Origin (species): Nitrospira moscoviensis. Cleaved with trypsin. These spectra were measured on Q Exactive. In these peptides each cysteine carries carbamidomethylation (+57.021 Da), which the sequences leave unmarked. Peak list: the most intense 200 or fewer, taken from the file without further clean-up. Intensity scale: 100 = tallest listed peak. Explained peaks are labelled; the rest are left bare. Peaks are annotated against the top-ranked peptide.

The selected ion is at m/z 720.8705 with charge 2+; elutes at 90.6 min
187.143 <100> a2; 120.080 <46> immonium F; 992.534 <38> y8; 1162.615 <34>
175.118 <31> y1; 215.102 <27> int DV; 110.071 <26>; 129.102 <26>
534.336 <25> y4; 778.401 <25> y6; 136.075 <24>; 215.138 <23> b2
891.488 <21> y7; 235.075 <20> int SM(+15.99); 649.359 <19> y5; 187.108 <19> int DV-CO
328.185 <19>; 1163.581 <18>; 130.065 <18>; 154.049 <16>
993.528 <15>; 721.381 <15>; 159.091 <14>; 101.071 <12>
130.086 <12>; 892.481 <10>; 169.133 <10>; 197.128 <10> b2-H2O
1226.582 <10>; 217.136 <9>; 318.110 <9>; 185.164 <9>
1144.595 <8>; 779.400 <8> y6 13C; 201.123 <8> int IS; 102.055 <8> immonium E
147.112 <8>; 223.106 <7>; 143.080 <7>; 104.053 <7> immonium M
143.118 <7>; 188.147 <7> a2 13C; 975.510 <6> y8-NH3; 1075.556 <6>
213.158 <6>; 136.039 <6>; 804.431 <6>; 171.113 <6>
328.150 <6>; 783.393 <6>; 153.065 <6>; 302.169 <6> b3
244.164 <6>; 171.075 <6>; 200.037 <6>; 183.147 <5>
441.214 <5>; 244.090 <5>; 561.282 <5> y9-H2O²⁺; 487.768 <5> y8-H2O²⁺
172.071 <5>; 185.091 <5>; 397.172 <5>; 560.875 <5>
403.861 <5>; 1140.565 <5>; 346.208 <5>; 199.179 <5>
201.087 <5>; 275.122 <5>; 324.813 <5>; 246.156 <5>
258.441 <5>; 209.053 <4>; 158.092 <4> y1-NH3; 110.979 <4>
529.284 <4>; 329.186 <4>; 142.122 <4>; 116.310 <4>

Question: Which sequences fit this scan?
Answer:
1. TISM(+15.99)TLEDVFLR	99%

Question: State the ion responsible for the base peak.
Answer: At m/z 187.143 the ion is a2, which denotes the first 2 residues (TI), charge 1+, minus CO.

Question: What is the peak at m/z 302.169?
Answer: The signal at m/z 302.169 is annotated b3: the first 3 residues (TIS), charge 1+.

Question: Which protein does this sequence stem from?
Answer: ABC-type transport system, ATPase component (NITMOv2_1175, A0A0K2G9F7), residues 291 to 302.